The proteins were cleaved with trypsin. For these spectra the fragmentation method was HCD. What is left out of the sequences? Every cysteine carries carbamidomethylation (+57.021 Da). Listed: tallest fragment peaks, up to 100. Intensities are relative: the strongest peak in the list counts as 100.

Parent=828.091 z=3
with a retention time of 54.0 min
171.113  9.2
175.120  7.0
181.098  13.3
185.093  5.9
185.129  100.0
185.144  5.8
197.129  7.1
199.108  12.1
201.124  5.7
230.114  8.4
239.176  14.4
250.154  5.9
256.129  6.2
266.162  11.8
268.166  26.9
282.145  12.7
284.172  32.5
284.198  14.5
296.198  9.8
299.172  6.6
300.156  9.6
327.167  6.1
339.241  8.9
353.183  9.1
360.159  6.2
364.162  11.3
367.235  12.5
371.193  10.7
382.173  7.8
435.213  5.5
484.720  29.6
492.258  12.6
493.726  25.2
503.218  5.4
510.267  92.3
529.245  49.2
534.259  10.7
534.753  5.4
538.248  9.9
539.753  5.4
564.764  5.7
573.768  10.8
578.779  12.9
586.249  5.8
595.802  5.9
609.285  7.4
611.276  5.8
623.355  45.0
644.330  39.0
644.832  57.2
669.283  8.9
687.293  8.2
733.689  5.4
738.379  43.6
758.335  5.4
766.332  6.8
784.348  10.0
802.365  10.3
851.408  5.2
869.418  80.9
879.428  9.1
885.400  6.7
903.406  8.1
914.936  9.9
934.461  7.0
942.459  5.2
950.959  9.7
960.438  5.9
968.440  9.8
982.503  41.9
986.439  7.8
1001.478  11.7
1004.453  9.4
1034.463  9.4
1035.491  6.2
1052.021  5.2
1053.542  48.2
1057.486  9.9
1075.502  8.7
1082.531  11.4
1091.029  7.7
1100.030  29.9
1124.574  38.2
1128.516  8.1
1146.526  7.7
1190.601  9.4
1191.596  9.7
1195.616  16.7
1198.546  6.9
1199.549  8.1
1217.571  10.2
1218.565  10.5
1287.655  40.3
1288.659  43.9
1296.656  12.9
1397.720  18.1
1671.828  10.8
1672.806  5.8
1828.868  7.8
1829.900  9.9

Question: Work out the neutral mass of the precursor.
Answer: The calculation (m/z − 1.00728) × 3 returns 2481.251 Da.

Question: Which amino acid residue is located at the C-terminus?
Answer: K, that is, lysine.

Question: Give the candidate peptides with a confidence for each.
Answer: IAVPTTAGTGSETTAAAIMDLPEHK
Match probability: 99%

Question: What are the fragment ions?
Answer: 171.113 -> AV internal, 181.098 -> PT-H2O internal, 185.129 -> b2, 197.129 -> VP internal, 199.108 -> PT internal, 230.114 -> TAG internal, 266.162 -> y2-H2O, 268.166 -> AVP internal, 282.145 -> PTT-H2O internal, 284.172 -> y2, 284.198 -> b3, 300.156 -> PTT internal, 360.159 -> IMD internal, 364.162 -> PEH internal, 371.193 -> PTTA internal, 435.213 -> y7^2+, 492.258 -> y4-H2O, 510.267 -> y4, 623.355 -> y5, 733.689 -> y22^3+, 738.379 -> y6, 851.408 -> y7-H2O, 869.418 -> y7, 914.936 -> y18^2+, 982.503 -> y8, 1053.542 -> y9, 1091.029 -> y22-H2O^2+, 1100.030 -> y22^2+, 1124.574 -> y10, 1195.616 -> y11, 1287.655 -> b14, 1288.659 -> b14 isotope, 1296.656 -> y12, 1397.720 -> y13, 1828.868 -> y18